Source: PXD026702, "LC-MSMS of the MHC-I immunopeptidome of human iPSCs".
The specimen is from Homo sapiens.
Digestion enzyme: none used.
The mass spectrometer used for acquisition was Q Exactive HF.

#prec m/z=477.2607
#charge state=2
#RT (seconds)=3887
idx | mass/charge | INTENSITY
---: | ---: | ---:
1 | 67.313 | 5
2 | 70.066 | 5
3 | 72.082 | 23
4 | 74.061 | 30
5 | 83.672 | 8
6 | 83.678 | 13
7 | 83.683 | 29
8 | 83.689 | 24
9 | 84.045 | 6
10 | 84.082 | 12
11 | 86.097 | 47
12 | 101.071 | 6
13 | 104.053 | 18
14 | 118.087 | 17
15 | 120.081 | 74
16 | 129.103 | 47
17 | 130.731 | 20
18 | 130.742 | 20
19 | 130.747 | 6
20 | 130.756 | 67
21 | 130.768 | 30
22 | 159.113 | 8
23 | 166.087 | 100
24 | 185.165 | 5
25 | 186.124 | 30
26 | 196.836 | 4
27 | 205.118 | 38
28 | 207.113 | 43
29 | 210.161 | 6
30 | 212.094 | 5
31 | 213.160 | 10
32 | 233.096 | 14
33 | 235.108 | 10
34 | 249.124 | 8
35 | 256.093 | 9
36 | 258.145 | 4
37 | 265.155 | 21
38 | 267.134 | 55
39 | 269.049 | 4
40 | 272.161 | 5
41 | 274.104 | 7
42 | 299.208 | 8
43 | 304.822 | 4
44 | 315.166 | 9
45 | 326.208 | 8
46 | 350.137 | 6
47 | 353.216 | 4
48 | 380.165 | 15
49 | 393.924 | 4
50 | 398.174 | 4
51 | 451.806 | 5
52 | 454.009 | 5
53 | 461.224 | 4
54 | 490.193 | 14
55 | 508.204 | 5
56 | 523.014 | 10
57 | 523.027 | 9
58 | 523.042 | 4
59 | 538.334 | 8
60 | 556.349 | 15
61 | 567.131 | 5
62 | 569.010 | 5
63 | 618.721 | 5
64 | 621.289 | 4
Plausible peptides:
- GKIGTVMTF [very strong]
PTMs: none
From protein: D-dopachrome decarboxylase (DDT, P30046)
Organism: Homo sapiens
Precursor neutral mass: 952.507 Da
Order not shown by the fragments: G1-K2, G4-V6
Fragment assignments: 166.087 y1, 120.081 imm. F, 267.134 y2, 86.097 imm. L/I, 186.124 b2, 74.061 imm. T, 72.082 imm. V, 104.053 imm. M, 556.349 b6, 380.165 y3-H2O, 84.082 imm. K-NH3, 249.124 y2-H2O, 299.208 b3, 538.334 b6-H2O, 272.161 IGT internal, 398.174 y3, 258.145 GTV internal